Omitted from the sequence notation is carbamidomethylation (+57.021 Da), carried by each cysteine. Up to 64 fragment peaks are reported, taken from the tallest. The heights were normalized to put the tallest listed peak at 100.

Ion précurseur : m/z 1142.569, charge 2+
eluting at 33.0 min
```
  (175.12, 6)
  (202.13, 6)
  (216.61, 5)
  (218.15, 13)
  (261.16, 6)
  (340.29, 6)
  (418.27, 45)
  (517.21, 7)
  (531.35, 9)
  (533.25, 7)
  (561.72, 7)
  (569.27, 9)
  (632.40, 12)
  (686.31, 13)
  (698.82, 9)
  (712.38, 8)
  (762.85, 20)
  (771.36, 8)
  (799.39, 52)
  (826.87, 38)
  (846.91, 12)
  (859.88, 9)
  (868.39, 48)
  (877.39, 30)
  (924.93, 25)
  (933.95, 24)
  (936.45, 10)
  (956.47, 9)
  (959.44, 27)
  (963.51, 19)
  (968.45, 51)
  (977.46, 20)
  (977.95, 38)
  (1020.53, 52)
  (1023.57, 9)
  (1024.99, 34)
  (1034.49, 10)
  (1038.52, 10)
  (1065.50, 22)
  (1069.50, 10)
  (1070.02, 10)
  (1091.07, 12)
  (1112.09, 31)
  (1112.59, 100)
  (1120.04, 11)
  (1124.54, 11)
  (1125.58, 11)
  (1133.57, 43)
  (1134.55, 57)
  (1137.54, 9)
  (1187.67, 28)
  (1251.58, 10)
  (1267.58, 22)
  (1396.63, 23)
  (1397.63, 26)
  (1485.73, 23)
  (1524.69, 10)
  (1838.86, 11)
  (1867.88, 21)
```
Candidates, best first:
- EDDRVAIHEAMEQQTISIAK (prob. 99%)
Modified residues: none
Formula: C95H158N28O35S
Theoretical neutral mass: 2283.1165 Da
Organism: Homo sapiens
Observed mass: 2283.123 Da
Order taken from the database: E1-D2, D3-A6, A10-M11
Fragment assignments:
1020.53 → y18^2+
799.39 → b7
968.45 → b17-H2O^2+
868.39 → b15-H2O^2+
418.27 → y4
1133.57 → prec-H2O^2+
977.95 → b17^2+ M+1
826.87 → b14^2+
1024.99 → b18-H2O^2+
877.39 → b15^2+
1397.63 → b12 M+1
924.93 → b16-H2O^2+
933.95 → b16^2+
1485.73 → y13
1396.63 → b12
1065.50 → b9
1267.58 → b11
977.46 → b17^2+
762.85 → b13^2+
218.15 → y2
686.31 → b6
632.40 → y6
1524.69 → b13
936.45 → b8
1069.50 → b19^2+
698.82 → b12^2+
531.35 → y5
517.21 → MEQQ internal

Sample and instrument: The sample derives from Homo sapiens. Digestion of the proteins employed trypsin. MS2 spectra: HCD, acquired on Q Exactive HF.